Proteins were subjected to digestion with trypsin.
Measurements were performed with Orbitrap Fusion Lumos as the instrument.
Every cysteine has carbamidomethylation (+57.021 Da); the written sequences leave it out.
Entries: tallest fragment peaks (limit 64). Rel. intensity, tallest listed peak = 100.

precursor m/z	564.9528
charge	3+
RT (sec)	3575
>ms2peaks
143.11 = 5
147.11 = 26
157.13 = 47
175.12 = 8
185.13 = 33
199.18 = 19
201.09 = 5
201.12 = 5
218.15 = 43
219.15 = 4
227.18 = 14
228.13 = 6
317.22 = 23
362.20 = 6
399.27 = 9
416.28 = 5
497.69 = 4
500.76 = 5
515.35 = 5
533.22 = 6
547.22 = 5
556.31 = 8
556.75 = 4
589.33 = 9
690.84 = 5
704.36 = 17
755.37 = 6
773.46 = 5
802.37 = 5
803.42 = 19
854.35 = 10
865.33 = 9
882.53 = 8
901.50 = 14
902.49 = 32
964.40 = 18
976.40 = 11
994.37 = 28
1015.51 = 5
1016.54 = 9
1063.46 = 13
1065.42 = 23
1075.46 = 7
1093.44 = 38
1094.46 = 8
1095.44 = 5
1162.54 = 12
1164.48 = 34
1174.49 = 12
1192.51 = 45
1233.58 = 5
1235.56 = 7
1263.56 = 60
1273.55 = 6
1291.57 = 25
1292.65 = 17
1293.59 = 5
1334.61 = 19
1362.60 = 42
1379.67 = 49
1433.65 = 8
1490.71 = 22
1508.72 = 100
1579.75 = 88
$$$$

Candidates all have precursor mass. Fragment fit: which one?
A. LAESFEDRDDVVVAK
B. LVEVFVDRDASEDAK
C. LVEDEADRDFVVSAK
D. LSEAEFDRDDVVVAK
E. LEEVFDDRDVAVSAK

Answer: A, LAESFEDRDDVVVAK. Looking at matched b and y ions, we get 13 for A, 3 for B, 3 for C, 11 for D and 3 for E.

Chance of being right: 0.99
Fragment assignments: 147.11 is y1; 157.13 is a2; 185.13 is b2; 201.09 is int(AE); 201.12 is y2-NH3; 218.15 is y2; 219.15 is y2 iso1; 317.22 is y3; 416.28 is y4; 515.35 is y5; 901.50 is y8; 1016.54 is y9; 1063.46 is b9; 1292.65 is y11; 1379.67 is y12; 1490.71 is y13-H2O; 1508.72 is y13; 1579.75 is y14
Probable second peptide in the scan: IIVVDGAVASGK (2+, m/z 564.83): 227.18 is b2; 362.20 is y4; 589.33 is y7; 704.36 is y8; 803.42 is y9; 902.49 is y10